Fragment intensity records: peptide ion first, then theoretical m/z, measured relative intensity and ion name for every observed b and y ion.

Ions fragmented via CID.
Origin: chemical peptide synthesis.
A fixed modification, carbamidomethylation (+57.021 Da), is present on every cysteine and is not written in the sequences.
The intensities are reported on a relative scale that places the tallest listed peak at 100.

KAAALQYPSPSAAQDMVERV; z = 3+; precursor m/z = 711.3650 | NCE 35
693.838 | 100 "y13^2+";
692.865 | 38 "b14^2+";
601.795 | 31 "y11^2+";
930.504 | 31 "b9";
1105.531 | 23 "y10";
628.835 | 20 "b13^2+";
633.339 | 20 "y5";
865.433 | 19 "b17^2+";
1008.004 | 18 "b19^2+";
748.366 | 17 "y6";
746.420 | 16 "b7";
583.356 | 14 "b6";
876.424 | 14 "y7";
947.461 | 14 "y8";
403.230 | 12 "y3";
502.298 | 12 "y4";
931.459 | 12 "y17^2+";
645.311 | 11 "y12^2+";
775.369 | 11 "y14^2+";
929.954 | 11 "b18^2+";
593.317 | 10 "b12^2+";
815.898 | 10 "b16^2+";
1002.496 | 10 "y19^2+";
750.378 | 9 "b15^2+";
843.472 | 9 "b8";
455.298 | 7 "b5";
839.399 | 7 "y15^2+";
465.756 | 6 "b9^2+";
553.269 | 6 "y10^2+";
274.187 | 5 "y2";
895.941 | 5 "y16^2+";
438.716 | 4 "y7^2+";
509.753 | 4 "y9^2+";
514.282 | 4 "b10^2+";
557.798 | 4 "b11^2+";
1018.499 | 4 "y9";
1185.626 | 4 "b12";
1202.583 | 4 "y11";
342.214 | 3 "b4";
474.234 | 3 "y8^2+";
228.152 | 2 "b5^2+";
317.173 | 2 "y5^2+";
373.713 | 2 "b7^2+";
374.687 | 2 "y6^2+";
422.240 | 2 "b8^2+";
1027.557 | 2 "b10";
1114.589 | 2 "b11";
1256.663 | 2 "b13";
1289.615 | 2 "y12"

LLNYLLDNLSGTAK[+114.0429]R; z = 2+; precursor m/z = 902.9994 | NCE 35
733.395 | 100 "y6";
1075.549 | 76 "y9";
846.479 | 70 "y7";
1188.633 | 66 "y10";
646.363 | 59 "y5";
960.522 | 53 "y8";
1301.717 | 25 "y11";
617.366 | 21 "b5";
488.294 | 20 "y3";
504.282 | 20 "b4";
1072.604 | 20 "b9";
589.342 | 19 "y4";
789.915 | 15 "y13^2+";
417.257 | 12 "y2";
845.477 | 10 "b7";
730.450 | 9 "b6";
341.218 | 8 "b3";
1159.636 | 8 "b10";
1630.880 | 7 "b14";
959.520 | 6 "b8";
1464.781 | 6 "y12";
1317.705 | 3 "b12";
594.820 | 2 "y10^2+";
651.362 | 2 "y11^2+";
1216.657 | 2 "b11";
1388.742 | 2 "b13";
1578.823 | 2 "y13"

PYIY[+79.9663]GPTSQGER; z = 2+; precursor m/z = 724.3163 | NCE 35
831.396 | 100 "y8";
1074.425 | 100 "y9";
1187.509 | 62 "y10";
617.237 | 54 "b4";
774.374 | 43 "y7";
261.123 | 29 "b2";
594.258 | 29 "y10^2+";
675.790 | 24 "y11^2+";
576.274 | 19 "y5";
374.207 | 15 "b3";
674.259 | 15 "b5";
489.242 | 9 "y4";
361.183 | 8 "y3";
872.359 | 5 "b7";
1273.514 | 5 "b11";
1350.573 | 4 "y11";
537.716 | 3 "y9^2+";
677.321 | 3 "y6";
1087.450 | 3 "b9";
304.162 | 2 "y2";
959.391 | 2 "b8"

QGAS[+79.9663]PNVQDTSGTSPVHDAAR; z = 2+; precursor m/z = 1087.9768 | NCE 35
876.419 | 100 "y17^2+";
1198.581 | 23 "y12";
765.400 | 11 "y7";
959.918 | 10 "y18^2+";
1441.667 | 9 "y14";
852.432 | 8 "y8";
1313.608 | 7 "y13";
862.345 | 6 "b8";
569.279 | 5 "y5";
1010.501 | 5 "y10";
1097.533 | 5 "y11";
317.193 | 2 "y3";
432.220 | 2 "y4";
953.480 | 2 "y9";
995.437 | 2 "y19^2+";
1023.947 | 2 "y20^2+";
1540.735 | 2 "y15";
1751.831 | 2 "y17";
827.893 | 1 "y16^2+"

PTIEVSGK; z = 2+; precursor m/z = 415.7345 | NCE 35
632.361 | 100 "y6";
733.409 | 50 "y7";
519.277 | 32 "y5";
199.108 | 28 "b2";
390.235 | 19 "y4";
367.208 | 12 "y7^2+";
291.166 | 10 "y3";
441.234 | 9 "b4";
312.192 | 5 "b3";
540.303 | 5 "b5";
204.134 | 4 "y2";
316.684 | 3 "y6^2+";
147.113 | 2 "y1";
627.335 | 2 "b6";
684.356 | 2 "b7"

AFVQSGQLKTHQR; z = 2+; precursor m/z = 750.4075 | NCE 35
541.284 | 100 "y4";
641.355 | 89 "y11^2+";
1054.575 | 80 "y9";
967.543 | 63 "y8";
669.379 | 59 "y5";
782.463 | 37 "y6";
440.236 | 35 "y3";
591.821 | 30 "y10^2+";
1182.634 | 30 "y10";
831.436 | 23 "b8";
714.889 | 22 "y12^2+";
1060.579 | 20 "b10";
527.791 | 18 "y9^2+";
303.178 | 17 "y2";
1197.637 | 17 "b11";
910.522 | 16 "y7";
718.352 | 15 "b7";
1325.696 | 15 "b12";
318.181 | 10 "b3";
1281.702 | 7 "y11";
533.272 | 6 "b5";
959.531 | 6 "b9";
219.113 | 5 "b2";
590.293 | 5 "b6";
446.240 | 4 "b4";
484.275 | 4 "y8^2+";
663.352 | 4 "b12^2+";
599.322 | 2 "b11^2+";
455.764 | 1 "y7^2+"

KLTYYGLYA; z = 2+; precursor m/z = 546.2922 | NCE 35
839.466 | 100 "b7";
501.768 | 69 "b8^2+";
253.118 | 29 "y2";
1002.529 | 23 "b8";
669.361 | 15 "b5";
506.297 | 11 "b4";
586.287 | 10 "y5";
343.234 | 5 "b3";
420.237 | 5 "b7^2+";
423.224 | 5 "y4";
749.350 | 5 "y6";
726.382 | 4 "b6";
850.398 | 4 "y7";
253.652 | 3 "b4^2+";
242.186 | 1 "b2";
366.202 | 1 "y3"

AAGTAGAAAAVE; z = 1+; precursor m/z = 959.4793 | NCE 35
812.426 | 100 "b11";
713.358 | 49 "b10";
642.321 | 21 "b9";
571.283 | 10 "b8";
817.405 | 6 "y10";
500.246 | 4 "b7";
588.299 | 3 "y7";
659.336 | 3 "y8"